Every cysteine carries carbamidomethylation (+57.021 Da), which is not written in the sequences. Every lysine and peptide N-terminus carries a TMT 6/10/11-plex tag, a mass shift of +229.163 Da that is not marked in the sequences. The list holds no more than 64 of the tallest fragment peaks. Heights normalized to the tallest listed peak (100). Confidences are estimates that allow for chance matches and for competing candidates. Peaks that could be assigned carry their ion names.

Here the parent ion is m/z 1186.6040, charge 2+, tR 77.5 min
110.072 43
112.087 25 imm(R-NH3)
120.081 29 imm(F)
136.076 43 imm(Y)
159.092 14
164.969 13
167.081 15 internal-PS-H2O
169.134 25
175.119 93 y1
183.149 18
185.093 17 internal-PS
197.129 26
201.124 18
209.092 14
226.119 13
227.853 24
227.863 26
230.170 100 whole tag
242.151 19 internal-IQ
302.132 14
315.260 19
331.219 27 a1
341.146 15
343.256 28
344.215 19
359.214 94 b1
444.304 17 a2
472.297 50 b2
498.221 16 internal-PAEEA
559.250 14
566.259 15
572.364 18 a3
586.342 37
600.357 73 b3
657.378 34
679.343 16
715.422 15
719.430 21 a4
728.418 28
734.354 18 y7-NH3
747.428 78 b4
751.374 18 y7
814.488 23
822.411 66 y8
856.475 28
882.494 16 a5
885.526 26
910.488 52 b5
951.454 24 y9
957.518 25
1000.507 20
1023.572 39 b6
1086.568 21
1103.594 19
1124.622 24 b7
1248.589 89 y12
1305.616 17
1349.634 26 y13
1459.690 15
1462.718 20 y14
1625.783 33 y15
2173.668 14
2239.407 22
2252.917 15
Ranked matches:
#1 EIQFYLTPAEEAPSGTFSR: 99%
Modified residues: only the fixed ones
Elemental formula: C105[13C]4H163N24[15N]O34
Theoretical neutral mass: 2371.1899 Da
Mass error: +1.5 ppm
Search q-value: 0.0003
From protein: Rho GDP-dissociation inhibitor 3 (RhoGDI, Q9VW59)
Residues: 152-170
Neutral mass: 2371.193 Da
Stretches of unproven order: P8-E10, P13-S18

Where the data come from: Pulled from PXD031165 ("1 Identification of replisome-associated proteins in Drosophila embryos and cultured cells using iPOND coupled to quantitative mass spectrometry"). Sample organism: Drosophila melanogaster. Enzymatic digestion was performed using trypsin. Fragmentation type: HCD.